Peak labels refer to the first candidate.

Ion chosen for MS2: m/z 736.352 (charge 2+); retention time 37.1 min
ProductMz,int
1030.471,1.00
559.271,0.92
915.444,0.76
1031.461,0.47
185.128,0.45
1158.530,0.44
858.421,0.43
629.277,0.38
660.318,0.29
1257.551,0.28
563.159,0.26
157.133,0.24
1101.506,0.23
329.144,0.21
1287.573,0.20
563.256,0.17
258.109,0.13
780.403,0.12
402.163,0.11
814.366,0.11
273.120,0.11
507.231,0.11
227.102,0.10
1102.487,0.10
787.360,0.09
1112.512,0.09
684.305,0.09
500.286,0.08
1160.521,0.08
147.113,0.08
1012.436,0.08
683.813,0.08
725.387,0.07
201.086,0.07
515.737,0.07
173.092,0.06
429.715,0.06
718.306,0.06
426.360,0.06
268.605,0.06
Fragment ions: 1030.471 y10 | 559.271 y5 | 915.444 y9 | 185.128 b2 | 1158.530 y12 | 858.421 y8 | 660.318 y6 | 157.133 a2 | 1101.506 y11 | 329.144 int(AEGA) | 1287.573 y13 | 258.109 int(AEG) | 227.102 int(PE) | 147.113 y1 | 201.086 int(AE) | 515.737 y10(2+) | 173.092 int(AE-CO) | 429.715 y8(2+)
Candidate: IAEGAN[Deamidated]GPTTPEADK (99%)
Modifications: deamidation on N6 | Formula: C61H98N16O26 | Calculated mass: 1470.6838 Da | Share of listed intensity explained: 65% | Backbone bonds with an ion: 9 of 14 | Observed mass: 1470.689 Da | Order not shown by the fragments: I1-A2, P8-T9, P11-D14

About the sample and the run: Organism of origin: Homo sapiens. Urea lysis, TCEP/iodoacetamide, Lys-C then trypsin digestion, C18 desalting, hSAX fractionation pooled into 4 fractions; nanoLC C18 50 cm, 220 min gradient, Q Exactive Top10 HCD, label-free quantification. Sample conditions: strain: NB4; material: cells; medium: RPMI-1640; method: label-free nanoLC-MS/MS, Q Exactive, Top10 HCD. Fragmentation | HCD.